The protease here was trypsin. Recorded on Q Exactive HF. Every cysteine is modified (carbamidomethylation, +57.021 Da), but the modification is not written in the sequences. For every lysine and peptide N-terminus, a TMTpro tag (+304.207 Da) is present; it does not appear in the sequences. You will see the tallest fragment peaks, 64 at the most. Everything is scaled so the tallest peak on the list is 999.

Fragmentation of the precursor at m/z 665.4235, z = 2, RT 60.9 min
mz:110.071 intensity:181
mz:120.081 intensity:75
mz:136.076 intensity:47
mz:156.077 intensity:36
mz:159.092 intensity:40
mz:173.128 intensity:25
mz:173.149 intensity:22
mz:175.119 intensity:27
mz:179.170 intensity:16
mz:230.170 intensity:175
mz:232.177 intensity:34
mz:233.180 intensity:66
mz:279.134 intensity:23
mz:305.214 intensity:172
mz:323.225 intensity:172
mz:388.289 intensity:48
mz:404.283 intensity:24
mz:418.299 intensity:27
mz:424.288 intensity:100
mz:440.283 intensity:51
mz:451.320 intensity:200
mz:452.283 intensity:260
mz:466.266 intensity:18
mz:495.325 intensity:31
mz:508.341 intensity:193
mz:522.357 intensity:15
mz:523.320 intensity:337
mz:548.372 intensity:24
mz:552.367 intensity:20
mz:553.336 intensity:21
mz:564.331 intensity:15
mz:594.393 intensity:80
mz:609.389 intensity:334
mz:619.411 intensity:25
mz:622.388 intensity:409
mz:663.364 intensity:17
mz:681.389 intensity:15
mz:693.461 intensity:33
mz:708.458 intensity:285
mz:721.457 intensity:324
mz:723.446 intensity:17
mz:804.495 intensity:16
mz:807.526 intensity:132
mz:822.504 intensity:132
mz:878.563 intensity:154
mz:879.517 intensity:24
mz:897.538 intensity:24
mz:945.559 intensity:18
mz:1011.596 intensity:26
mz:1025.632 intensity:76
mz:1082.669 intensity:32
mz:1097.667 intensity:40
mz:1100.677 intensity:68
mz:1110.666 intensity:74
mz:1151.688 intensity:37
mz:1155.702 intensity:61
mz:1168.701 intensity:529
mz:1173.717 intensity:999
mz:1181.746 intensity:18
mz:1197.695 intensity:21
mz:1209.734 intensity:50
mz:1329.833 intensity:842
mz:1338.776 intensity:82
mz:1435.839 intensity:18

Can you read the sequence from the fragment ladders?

Since the precursor at m/z 665.4235 has charge 2+, its neutral mass is 1328.832 Da.

Stepping through the y ions from the C-terminus, beginning from water plus a proton (19.018):
y1 451.320: +432.302 = K(+304.21)
y2 508.341: +57.021 = G
y3 609.389: +101.048 = T
y4 708.458: +99.069 = V
y5 807.526: +99.068 = V
y6 878.563: +71.037 = A
From the final y ion to the full peptide (MH+): 451.28 = F with the terminal +304.21

Starting from a proton (1.007), the b series reads from the N-terminus:
b1 452.283: +451.276 = F with the terminal +304.21
b2 523.320: +71.037 = A
b3 622.388: +99.068 = V
b4 721.457: +99.069 = V
b5 822.504: +101.047 = T
Delta mass, final b ion to full peptide (MH+ minus water): 489.33 = maybe G + K(+304.21); order not shown

The spectrum is assigned to FAVVTGK, calculated mass 1328.831 Da.

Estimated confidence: secure
Identified fragments:
- 120.08: imm. F
- 305.21: tag ion
- 424.29: a1
- 451.32: y1
- 452.28: b1
- 495.33: a2
- 508.34: y2
- 523.32: b2
- 594.39: a3
- 609.39: y3
- 622.39: b3
- 693.46: a4
- 708.46: y4
- 721.46: b4
- 804.50: b5-H2O
- 807.53: y5
- 822.50: b5
- 878.56: y6
- 1329.83: p